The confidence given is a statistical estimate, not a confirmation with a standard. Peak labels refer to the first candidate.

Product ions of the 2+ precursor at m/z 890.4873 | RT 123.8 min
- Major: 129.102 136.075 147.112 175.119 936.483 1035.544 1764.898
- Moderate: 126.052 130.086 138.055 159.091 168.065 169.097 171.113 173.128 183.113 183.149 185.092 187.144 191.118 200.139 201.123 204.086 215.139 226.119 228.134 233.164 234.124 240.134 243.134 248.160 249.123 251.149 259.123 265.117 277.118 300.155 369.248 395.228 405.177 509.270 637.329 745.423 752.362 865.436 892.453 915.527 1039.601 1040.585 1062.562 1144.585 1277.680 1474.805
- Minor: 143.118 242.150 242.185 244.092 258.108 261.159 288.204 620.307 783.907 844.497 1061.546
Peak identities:
147.112 y1
248.160 y2
395.228 y3
509.270 y4
637.329 y5
752.362 y6
865.436 y7
936.483 y8
1035.544 y9
242.185 b2
745.423 b6
844.497 b7
915.527 b8
129.102 y1-H2O
130.086 y1-NH3
620.307 y5-NH3
300.155 int AID
405.177 int FEQ
Candidates: {"KLFEQVVAIDQNFTK": "firm"}
Modified residues: none | Monoisotopic mass: 1778.9567 Da | Intensity explained: 35% | Bond coverage: 10 of 14

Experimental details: The sample analysed here came from Schistosoma mansoni. Recorded for this sample: material: male posterior third (back end); time: adult, 45 days after mouse infection; sex: male. The sample was digested using trypsin.